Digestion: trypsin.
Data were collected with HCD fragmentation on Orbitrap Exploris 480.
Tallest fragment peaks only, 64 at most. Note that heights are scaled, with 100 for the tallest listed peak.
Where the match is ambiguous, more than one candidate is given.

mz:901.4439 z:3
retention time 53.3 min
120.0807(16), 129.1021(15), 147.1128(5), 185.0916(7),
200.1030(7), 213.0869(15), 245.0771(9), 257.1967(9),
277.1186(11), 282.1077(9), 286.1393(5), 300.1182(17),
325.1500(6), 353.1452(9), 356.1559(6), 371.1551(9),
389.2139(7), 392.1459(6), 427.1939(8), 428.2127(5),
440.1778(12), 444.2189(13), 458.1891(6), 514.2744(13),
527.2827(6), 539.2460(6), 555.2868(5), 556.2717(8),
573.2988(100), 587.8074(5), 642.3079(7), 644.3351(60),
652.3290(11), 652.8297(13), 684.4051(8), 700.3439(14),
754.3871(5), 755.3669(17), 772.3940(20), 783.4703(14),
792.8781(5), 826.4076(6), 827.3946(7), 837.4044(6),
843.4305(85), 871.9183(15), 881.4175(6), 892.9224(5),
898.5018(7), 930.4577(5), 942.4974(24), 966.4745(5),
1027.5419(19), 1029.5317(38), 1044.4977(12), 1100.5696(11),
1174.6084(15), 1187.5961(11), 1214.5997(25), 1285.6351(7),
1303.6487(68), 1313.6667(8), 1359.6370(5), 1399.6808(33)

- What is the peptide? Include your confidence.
  KKPTSAAVDEFEPDSASVAQAPSGNAK (confident, 99%)

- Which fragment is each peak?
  {"120.0807": "F immonium", "129.1021": "b2++", "147.1128": "y1", "185.0916": "internal PS", "200.1030": "internal AQ", "213.0869": "internal PD", "245.0771": "internal DE", "257.1967": "b2", "277.1186": "internal EF", "282.1077": "internal PDS-H2O", "286.1393": "internal PTS", "300.1182": "internal PDS", "356.1559": "internal PSGN", "371.1551": "internal PDSA", "389.2139": "y4", "392.1459": "internal DEF", "427.1939": "internal PSGNA", "428.2127": "internal PTSAA", "458.1891": "internal PDSAS", "514.2744": "b10++", "527.2827": "internal PTSAAV", "555.2868": "y6-H2O", "556.2717": "y6-NH3", "573.2988": "y6", "587.8074": "b11++", "644.3351": "y7", "652.3290": "b12++", "652.8297": "b12++ 13C", "684.4051": "b7", "700.3439": "y15++", "754.3871": "y8-H2O", "755.3669": "y8-NH3", "772.3940": "y8", "783.4703": "b8", "792.8781": "b15-H2O++", "826.4076": "y9-NH3", "837.4044": "b16++", "843.4305": "y9", "871.9183": "b17-H2O++", "898.5018": "b9", "930.4577": "b18++", "942.4974": "y10", "1027.5419": "b10", "1029.5317": "y11", "1100.5696": "y12", "1174.6084": "b11", "1187.5961": "y13", "1285.6351": "b12-H2O", "1303.6487": "b12", "1399.6808": "y15"}

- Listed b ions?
  b2, b7, b8, b9, b10, b11, b12, b16 and b18.